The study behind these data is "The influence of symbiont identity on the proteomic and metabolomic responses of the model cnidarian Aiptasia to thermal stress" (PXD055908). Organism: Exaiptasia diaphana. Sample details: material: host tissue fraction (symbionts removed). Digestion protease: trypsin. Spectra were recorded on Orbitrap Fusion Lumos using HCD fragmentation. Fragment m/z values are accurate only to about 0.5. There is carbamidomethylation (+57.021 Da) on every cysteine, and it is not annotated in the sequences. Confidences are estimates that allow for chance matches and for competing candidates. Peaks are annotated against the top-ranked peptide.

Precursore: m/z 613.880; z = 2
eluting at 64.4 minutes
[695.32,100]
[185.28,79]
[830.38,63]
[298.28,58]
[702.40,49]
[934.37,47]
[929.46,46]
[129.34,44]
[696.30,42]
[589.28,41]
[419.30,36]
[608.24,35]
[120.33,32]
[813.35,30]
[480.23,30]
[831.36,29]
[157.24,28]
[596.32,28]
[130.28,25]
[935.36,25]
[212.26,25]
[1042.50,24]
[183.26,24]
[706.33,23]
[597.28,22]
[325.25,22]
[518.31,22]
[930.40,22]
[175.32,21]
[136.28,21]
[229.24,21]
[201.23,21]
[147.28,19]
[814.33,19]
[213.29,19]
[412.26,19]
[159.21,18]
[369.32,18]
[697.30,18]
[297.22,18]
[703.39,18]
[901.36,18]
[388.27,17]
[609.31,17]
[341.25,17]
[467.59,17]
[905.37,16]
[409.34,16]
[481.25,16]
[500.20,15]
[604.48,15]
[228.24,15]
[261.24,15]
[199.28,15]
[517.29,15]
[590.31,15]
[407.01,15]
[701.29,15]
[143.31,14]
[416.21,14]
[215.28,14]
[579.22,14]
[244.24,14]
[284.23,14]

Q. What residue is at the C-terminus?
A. Lysine, i.e. K.

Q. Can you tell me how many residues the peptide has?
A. The peptide is 12 residues long.

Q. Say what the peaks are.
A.
ion	m/z
b2	185.28
y8	830.38
b3	298.28
y7	702.40
y9	929.46
y6	589.28
y4	419.30
y8 isotope	831.36
a2	157.24
y10	1042.50
y5	518.31
y9 isotope	930.40
y1	147.28
a4	369.32
y7 isotope	703.39
y5-H2O	500.20
y2	261.24
y6 isotope	590.31

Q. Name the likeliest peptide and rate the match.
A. LALVQLAVSANK
Chance of being right: 99%

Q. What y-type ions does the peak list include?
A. y1, y2, y4, y5, y6, y7, y8, y9 and y10.

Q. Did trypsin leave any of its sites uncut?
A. Zero.